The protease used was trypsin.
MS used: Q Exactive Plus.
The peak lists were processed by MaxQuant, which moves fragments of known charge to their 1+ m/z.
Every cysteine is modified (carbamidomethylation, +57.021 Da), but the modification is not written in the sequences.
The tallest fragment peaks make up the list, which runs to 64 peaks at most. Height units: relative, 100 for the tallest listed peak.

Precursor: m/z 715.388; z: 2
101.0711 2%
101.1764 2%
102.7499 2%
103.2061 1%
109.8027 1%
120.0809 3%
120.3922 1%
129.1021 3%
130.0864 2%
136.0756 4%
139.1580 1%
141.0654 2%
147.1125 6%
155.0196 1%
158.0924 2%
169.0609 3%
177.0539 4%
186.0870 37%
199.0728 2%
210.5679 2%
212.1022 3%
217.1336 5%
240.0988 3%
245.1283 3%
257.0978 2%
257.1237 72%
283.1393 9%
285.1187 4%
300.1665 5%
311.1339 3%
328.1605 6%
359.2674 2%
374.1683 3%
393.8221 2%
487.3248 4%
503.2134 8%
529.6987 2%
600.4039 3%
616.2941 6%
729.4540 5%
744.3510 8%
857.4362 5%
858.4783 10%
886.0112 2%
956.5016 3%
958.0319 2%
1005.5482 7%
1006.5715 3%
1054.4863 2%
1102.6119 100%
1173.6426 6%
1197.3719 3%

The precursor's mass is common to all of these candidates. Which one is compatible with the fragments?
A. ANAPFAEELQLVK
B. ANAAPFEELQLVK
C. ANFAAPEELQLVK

Pick B, ANAAPFEELQLVK. Tally of matched b and y ions: 9 for A, 12 for B and 7 for C.

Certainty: 0.99
Interpreted peaks:
y(1) 147.1125
y(3) 359.2674
y(4) 487.3248
y(5) 600.4039
y(6) 729.4540
y(7) 858.4783
y(8) 1005.5482
y(9) 1102.6119
y(10) 1173.6426
b(2) 186.0870
b(3) 257.1237
b(4) 328.1605
y(1)-H2O 129.1021
y(1)-NH3 130.0864
b(2)-NH3 169.0609
b(3)-NH3 240.0988
b(4)-NH3 311.1339
b(10)-NH3 1054.4863
a(2) 158.0924
a(4) 300.1665
int. PF-CO 217.1336
int. PF 245.1283
int. PFE 374.1683
int. PFEE 503.2134
int. PFEEL 616.2941
int. PFEELQ 744.3510
Imm-Q 101.0711
Imm-F 120.0809